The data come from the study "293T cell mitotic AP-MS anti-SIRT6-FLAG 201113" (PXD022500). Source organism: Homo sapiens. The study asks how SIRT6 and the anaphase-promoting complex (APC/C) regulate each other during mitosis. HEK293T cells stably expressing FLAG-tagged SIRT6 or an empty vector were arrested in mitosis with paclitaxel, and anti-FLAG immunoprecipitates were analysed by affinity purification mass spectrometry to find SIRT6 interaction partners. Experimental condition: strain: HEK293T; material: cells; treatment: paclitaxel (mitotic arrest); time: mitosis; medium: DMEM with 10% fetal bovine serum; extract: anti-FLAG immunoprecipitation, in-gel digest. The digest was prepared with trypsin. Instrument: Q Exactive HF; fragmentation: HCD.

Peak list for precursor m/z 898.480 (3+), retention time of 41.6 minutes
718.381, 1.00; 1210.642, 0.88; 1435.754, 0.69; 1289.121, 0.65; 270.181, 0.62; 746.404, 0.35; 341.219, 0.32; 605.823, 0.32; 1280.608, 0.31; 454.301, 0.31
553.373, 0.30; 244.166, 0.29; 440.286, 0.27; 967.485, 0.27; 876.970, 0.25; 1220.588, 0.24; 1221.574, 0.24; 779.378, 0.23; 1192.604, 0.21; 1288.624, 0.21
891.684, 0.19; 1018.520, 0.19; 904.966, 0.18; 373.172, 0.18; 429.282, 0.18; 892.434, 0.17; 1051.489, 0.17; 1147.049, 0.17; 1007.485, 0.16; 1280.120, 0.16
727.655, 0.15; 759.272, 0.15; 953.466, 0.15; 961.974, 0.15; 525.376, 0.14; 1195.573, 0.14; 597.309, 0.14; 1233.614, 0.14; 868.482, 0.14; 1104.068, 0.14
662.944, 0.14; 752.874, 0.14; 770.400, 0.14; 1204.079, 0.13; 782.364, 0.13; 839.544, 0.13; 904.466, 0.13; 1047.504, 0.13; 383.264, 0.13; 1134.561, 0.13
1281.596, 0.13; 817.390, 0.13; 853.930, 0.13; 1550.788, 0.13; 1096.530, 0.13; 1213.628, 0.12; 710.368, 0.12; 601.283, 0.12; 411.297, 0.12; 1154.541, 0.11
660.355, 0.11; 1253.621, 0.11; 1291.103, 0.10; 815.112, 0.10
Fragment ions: nothing assigned
Shortlist: unknown
Neutral mass: 2692.418 Da